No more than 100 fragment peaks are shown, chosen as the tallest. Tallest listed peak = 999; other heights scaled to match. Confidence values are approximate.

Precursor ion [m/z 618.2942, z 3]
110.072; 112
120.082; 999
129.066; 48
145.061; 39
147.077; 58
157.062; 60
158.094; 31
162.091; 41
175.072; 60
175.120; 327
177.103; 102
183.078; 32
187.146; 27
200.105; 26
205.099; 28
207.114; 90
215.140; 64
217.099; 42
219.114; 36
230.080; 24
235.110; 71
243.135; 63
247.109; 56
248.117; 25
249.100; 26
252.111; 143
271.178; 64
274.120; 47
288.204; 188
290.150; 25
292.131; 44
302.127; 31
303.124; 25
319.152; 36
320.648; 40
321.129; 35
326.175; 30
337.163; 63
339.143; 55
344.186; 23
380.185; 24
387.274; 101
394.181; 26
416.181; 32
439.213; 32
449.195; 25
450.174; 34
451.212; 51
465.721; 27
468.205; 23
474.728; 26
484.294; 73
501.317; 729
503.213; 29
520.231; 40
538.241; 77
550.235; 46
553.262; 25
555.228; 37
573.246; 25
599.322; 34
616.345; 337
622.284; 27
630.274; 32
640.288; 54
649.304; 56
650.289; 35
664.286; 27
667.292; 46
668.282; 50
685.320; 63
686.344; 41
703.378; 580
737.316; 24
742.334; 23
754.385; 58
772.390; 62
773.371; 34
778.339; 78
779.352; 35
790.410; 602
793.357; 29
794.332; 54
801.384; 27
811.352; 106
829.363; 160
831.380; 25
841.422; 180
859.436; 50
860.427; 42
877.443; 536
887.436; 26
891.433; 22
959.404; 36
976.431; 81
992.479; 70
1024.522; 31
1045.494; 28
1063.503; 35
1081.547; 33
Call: AQHNSFSGFSSSDNVLR
Posterior probability: 99%
Lower-ranked matches: none
Mods: none | Elemental formula: C78H117N25O28 | Share of listed intensity explained: 74% | Backbone bonds with an ion: 13 of 16 | From protein: Raftlin-2 (RFTN2, Q52LD8) | Protein positions: 466-482 | Organism: Homo sapiens | Measured neutral mass: 1851.861 Da | Order not shown by the fragments: A1-Q2, F6-G8
Peaks accounted for:
110.072: H immonium
120.082: F immonium
145.061: int SG
147.077: int SS-CO
157.062: int SS-H2O
158.094: y1-NH3
175.072: int SS
175.120: y1
177.103: int GF-CO
183.078: b2-NH3
200.105: b2
205.099: int GF
207.114: int SF-CO
217.099: int SF-H2O
230.080: int DN
235.110: int SF
252.111: int HN
271.178: y2-NH3
274.120: int FSG-H2O
288.204: y2
292.131: int FSG
319.152: b3-H2O
337.163: b3
339.143: int HNS
387.274: y3
416.181: int SDNV
451.212: b4
484.294: y4-NH3
501.317: y4
520.231: b5-H2O
538.241: b5
599.322: y5-NH3
616.345: y5
668.282: b6-NH3
703.378: y6
790.410: y7
811.352: b8-H2O
829.363: b8
859.436: y8-H2O
877.443: y8
959.404: b9-NH3
976.431: b9
1024.522: y9

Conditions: Biological source: Homo sapiens. Fragmented using HCD.